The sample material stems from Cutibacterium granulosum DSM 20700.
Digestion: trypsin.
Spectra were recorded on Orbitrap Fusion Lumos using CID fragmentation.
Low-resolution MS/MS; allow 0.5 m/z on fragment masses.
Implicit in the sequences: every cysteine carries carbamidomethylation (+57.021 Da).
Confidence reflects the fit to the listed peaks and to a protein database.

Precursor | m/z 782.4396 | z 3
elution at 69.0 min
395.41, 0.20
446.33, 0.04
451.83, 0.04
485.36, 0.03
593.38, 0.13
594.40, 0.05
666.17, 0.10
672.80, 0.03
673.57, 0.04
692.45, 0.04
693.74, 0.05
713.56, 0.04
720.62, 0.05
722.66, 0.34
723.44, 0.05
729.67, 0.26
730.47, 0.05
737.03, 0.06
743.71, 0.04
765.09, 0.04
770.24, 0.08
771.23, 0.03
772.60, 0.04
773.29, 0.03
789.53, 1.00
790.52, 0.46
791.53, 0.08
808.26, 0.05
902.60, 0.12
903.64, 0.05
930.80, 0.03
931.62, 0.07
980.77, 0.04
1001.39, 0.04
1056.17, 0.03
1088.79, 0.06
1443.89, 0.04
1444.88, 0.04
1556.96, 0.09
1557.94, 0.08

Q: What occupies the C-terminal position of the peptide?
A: The residue is arginine (R).

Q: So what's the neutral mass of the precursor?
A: Computed: 2344.297 Da. Method: (m/z − 1.00728) × 3.

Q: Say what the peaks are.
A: [(446.33, "y4"), (593.38, "y5"), (692.45, "y6"), (789.53, "y7"), (395.41, "y7(2+)"), (902.60, "y8"), (451.83, "y8(2+)"), (737.03, "y13(2+)"), (808.26, "y15(2+)"), (980.77, "y18(2+)"), (485.36, "b5"), (666.17, "b13(2+)"), (1443.89, "b14"), (722.66, "b14(2+)"), (1556.96, "b15"), (1001.39, "b19(2+)"), (770.24, "b15-H2O(2+)"), (594.40, "y5 isotope"), (790.52, "y7 isotope"), (903.64, "y8 isotope"), (1444.88, "b14 isotope"), (1557.94, "b15 isotope")]

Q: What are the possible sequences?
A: AVSQVFVAAGRDELLPVFTGIR
Assignment confidence: 0.99

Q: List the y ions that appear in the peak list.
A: y4, y5, y6, y7, y8, y13, y15 and y18.

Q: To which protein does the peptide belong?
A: Beta sliding clamp (L860_06145, A0A9X5R0Y5), residues 135 to 156; it is shared, with other genes numbering 1.